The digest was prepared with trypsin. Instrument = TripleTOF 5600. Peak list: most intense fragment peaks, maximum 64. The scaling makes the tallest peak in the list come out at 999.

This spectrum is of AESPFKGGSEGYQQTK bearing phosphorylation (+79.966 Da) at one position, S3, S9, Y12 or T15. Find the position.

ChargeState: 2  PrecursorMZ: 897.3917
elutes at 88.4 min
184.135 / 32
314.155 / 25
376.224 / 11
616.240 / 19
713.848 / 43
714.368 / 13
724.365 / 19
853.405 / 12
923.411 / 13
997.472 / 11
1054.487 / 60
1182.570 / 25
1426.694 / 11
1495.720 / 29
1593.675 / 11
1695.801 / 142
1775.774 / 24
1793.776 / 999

Supporting ion data: y13^2 at 713.848, y10 at 1054.487 and y11 at 1182.570. Fit: S3, not S9. y13^2 at 713.848, y10 at 1054.487 and y11 at 1182.570: consistent with S3, not with Y12. Judged by y13^2 at 713.848, y10 at 1054.487 and y11 at 1182.570, the fit is to S3 and not to T15. The peptide is AES(ph)PFKGGSEGYQQTK, with the modification on S3.

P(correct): 0.99
Ion assignments: {"376.22": "y3", "713.85": "y13^2", "724.37": "y6", "853.41": "y7", "923.41": "y8-NH3", "997.47": "y9", "1054.49": "y10", "1182.57": "y11", "1426.69": "y13", "1495.72": "y14-H3PO4", "1593.68": "y14", "1793.78": "prec"}